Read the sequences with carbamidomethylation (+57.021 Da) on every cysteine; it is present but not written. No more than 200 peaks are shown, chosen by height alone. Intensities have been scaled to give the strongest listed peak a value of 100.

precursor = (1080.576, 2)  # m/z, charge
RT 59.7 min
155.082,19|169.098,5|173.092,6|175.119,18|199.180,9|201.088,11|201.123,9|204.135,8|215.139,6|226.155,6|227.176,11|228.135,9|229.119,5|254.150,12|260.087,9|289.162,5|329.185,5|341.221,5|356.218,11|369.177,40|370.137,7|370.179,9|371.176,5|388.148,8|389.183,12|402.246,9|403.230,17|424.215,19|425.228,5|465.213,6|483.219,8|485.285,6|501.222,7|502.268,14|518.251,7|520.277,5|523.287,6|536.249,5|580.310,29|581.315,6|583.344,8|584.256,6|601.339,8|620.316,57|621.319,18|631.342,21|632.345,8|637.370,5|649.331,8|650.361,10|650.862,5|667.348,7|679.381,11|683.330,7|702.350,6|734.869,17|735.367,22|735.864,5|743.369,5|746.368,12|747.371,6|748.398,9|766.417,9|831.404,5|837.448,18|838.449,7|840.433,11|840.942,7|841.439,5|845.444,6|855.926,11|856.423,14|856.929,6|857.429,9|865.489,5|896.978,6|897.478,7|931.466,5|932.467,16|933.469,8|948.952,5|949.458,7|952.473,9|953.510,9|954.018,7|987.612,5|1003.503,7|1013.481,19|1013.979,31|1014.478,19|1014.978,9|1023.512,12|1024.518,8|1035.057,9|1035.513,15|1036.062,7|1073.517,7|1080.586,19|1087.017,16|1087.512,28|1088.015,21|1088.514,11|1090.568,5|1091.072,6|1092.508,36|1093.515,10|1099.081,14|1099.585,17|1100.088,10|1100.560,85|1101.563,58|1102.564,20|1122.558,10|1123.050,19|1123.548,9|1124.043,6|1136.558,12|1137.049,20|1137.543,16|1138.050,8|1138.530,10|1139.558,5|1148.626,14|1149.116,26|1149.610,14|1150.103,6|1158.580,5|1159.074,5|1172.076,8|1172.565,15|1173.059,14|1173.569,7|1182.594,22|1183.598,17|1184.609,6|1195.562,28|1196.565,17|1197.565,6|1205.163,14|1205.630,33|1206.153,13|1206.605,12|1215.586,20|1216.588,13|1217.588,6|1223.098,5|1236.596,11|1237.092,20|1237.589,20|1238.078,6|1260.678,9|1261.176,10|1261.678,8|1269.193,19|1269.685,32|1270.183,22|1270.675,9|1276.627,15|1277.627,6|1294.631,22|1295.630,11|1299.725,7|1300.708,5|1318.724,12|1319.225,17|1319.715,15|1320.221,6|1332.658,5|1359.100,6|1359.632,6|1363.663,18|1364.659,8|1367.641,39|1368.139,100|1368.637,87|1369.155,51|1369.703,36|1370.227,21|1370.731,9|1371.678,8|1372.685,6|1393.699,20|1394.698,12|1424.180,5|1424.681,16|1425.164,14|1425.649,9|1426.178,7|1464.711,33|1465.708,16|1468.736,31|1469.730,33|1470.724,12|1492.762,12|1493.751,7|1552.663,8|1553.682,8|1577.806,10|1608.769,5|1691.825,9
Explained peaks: y1 +R at 175.119; y2 +N at 289.162; y3 +I at 402.246; y6 +NAD at 702.350; y7 +E at 831.404; y10 +GGF at 1092.508; y12 +AL at 1276.627; y13 +S at 1363.663; y14 +T at 1464.711; y15 +I at 1577.806; y16 +N at 1691.825; b2 +LL at 227.176; b3 +E at 356.218; b5 +LN at 583.344; a2 at 199.180; y10 isotope at 1093.515; y12 isotope at 1277.627; y13 isotope at 1364.659; y14 isotope at 1465.708
Best match: LLELNITSALGGFENADINR
ID confidence: 90%
Competing matches: none found
Modified residues: none
Formula: C94H154N26O32
Theoretical neutral mass: 2159.1222 Da
Intensity explained: 9%
From protein: Glutathionylspermidine synthase pre-ATP-grasp-like domain-containing protein (FRAAL4656, Q0RGT8)
Residues: 135-154
Species: Frankia alni
Precursor neutral mass: 2159.137 Da
Order taken from the database: A9-L10, G11-F13, N15-D17

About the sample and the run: Biological source: Frankia alni ACN14a. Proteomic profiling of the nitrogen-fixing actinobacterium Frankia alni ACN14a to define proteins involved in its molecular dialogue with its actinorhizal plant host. Protein digestion was performed with trypsin. The measurements were made on Q Exactive.